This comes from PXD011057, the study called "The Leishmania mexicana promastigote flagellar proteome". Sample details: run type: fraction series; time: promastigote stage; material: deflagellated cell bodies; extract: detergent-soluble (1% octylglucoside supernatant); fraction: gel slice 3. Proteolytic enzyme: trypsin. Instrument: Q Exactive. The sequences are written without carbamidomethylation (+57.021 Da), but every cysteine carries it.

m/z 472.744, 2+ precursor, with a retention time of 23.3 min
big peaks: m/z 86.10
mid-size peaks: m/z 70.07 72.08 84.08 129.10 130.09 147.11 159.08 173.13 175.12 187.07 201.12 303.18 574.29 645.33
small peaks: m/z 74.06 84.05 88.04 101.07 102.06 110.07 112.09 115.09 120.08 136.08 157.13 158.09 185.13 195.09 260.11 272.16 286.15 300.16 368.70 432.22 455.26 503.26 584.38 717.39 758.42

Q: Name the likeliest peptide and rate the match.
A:
#1 DALAAAEQR: secure, 99%

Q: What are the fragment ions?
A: 84.05: immonium E-H2O, 86.10: immonium L/I, 88.04: a1, 101.07: immonium Q, 102.06: immonium E, 112.09: immonium R-NH3, 157.13: int AL-CO, 158.09: y1-NH3, 159.08: a2, 175.12: y1, 185.13: int AL, 187.07: b2, 272.16: a3, 286.15: y2-NH3, 300.16: b3, 303.18: y2, 432.22: y3, 503.26: y4, 574.29: y5, 645.33: y6, 758.42: y7

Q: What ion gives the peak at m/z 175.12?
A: At m/z 175.12: y1, corresponding to the last residue (R), charge 1+.

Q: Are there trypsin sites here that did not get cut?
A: Count: 0.

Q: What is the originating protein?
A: Uncharacterized protein (LMXM_33_2560, E9B547), residues 552 to 560.